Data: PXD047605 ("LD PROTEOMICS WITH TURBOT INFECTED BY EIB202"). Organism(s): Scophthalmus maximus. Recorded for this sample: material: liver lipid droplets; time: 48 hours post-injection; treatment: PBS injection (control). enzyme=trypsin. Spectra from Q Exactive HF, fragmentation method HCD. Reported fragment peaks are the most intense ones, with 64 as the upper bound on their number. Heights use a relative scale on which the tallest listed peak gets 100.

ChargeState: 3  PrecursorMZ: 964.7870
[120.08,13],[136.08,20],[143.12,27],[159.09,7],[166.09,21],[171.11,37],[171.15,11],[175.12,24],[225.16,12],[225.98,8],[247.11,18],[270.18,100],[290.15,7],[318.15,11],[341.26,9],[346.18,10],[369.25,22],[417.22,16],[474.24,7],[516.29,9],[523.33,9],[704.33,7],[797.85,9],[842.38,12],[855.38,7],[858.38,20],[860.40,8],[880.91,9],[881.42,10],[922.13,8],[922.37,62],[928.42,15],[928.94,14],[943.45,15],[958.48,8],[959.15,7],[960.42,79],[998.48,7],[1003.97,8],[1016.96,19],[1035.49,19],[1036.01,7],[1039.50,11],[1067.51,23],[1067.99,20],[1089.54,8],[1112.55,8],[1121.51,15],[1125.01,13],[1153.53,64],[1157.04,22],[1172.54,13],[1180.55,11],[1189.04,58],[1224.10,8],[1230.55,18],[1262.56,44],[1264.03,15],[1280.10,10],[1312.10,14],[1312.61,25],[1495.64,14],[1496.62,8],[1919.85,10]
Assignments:
175.12  y(1) +R
290.15  y(2) +D
922.37  y(7)
1172.54  y(9) +HL
1495.64  y(11) +YC[Carbamidomethyl]
797.85  y(12) 2+ +V
1919.85  y(15) +PID
960.42  y(15) 2+
1016.96  y(16) 2+ +L
1067.51  y(17) 2+ +T
1125.01  y(18) 2+ +D
1153.53  y(19) 2+ +G
1189.04  y(20) 2+ +A
1262.56  y(21) 2+ +M[Oxidation]
1312.10  y(22) 2+ +V
171.11  b(2) +GI
270.18  b(3) +V
369.25  b(4) +V
516.29  b(5) +M[Oxidation]
860.40  b(9)
858.38  y(7)-CH4SO
1035.49  y(17)-CH4SO 2+
1121.51  y(19)-CH4SO 2+
1157.04  y(20)-CH4SO 2+
1230.55  y(21)-CH4SO 2+
1280.10  y(22)-CH4SO 2+
523.33  b(6)-CH4SO
143.12  a(2)
341.26  a(4)
247.11  int VM[Oxidation]
318.15  int VM[Oxidation]A
346.18  int VVM[Oxidation]
417.22  int VVM[Oxidation]A
136.08  immonium Y
1312.61  y(22) 2+ 13C
Suggested sequence: GIVVM[Oxidation]AGDTLPIDVYC[Carbamidomethyl]HLPVM[Oxidation]C[Carbamidomethyl]EDR [very high]
Mods: oxidation on M5, carbamidomethylation on C16, oxidation on M21 and carbamidomethylation on C22
Elemental formula: C123H198N32O40S4
Mass error: +2.3 ppm
Explained intensity: 74%
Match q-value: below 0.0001